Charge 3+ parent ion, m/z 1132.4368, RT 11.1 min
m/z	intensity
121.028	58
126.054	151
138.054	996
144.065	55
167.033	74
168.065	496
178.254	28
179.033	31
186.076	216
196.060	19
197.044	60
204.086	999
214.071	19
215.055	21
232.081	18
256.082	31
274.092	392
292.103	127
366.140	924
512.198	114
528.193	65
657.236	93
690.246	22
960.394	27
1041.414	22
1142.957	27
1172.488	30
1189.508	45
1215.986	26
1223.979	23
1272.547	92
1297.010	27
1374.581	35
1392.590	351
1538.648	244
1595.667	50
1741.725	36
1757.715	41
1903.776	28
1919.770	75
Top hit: unknown
Precursor neutral mass: 3394.289 Da

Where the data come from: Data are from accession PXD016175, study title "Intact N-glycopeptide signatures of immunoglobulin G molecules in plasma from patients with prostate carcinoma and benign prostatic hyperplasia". Organism of origin: Homo sapiens. Sample details: material: blood plasma, purified IgG; clinical group: benign prostatic hyperplasia; extract: HILIC N-glycopeptide enrichment. The protease used was trypsin. Fragmentation was carried out by HCD, with Orbitrap Fusion Lumos as the instrument.